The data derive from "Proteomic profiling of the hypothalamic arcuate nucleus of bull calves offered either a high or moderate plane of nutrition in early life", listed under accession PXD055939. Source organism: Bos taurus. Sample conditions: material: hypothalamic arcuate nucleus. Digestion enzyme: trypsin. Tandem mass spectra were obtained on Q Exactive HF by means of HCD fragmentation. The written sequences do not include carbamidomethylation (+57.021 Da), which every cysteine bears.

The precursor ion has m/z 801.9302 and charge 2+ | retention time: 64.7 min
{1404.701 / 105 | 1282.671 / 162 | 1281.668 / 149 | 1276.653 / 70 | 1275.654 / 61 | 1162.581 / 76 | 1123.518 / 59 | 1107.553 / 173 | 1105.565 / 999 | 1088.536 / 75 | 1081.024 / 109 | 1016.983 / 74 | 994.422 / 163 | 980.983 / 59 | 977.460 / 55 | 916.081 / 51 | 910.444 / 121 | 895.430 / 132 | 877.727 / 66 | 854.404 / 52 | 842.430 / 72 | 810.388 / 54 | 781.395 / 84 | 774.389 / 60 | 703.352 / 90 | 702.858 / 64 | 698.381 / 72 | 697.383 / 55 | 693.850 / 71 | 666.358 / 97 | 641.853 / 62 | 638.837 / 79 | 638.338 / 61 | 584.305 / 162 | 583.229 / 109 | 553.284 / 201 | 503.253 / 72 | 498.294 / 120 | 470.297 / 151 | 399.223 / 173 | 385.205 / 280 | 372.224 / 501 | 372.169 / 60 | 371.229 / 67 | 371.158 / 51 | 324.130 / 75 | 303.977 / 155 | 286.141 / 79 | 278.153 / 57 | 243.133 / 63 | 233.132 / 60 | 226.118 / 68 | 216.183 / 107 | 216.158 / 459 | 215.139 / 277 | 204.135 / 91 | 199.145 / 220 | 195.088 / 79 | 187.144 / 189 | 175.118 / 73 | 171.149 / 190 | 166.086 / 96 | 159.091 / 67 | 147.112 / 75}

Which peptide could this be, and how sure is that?
VVEGLPINDFSREK (confidence 0.99)

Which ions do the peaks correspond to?
147.112 y1, 171.149 a2, 199.145 b2, 286.141 VEG internal, 385.205 b4, 399.223 VEGL internal, 470.297 a5, 498.294 b5, 553.284 y9++, 638.338 y11++, 638.837 y11++ iso1, 666.358 y5, 693.850 y12-H2O++, 702.858 y12++, 781.395 y6, 895.430 y7, 1088.536 y9-NH3, 1105.565 y9, 1275.654 y11, 1276.653 y11 iso1, 1404.701 y12

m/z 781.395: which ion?
m/z 781.395: y6, the last 6 residues (DFSREK), charge 1+.

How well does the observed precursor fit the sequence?
Theoretical m/z = 801.9279, thus error = +2.8 ppm.